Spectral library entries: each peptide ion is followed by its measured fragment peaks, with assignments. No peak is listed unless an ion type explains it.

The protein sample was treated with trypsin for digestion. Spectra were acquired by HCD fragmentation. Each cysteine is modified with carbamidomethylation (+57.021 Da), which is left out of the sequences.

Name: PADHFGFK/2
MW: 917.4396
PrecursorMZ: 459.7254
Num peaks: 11
110.072 11 imm. H
120.081 100 imm. F
129.102 30 y_1-H2O
130.086 20 y_1-NH3
141.103 16 a_2
147.113 25 y_1
169.098 9 b_2
498.273 12 y_4
635.336 8 y_5
750.357 10 y_6
821.393 23 y_7
Match probability: 99%

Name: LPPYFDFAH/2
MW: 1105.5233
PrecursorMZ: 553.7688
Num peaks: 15
110.072 27 imm. H
120.081 100 imm. F
136.076 35 imm. Y
156.076 62 y_1
183.149 44 a_2
211.144 19 b_2
233.128 25 internal-PY-CO
261.123 23 internal-PY
448.698 15 y_7++
489.208 8 y_4
497.224 36 y_8++
523.219 17 internal-PYFD
636.276 14 y_5
799.332 10 y_6
896.392 46 y_7
Match probability: 99%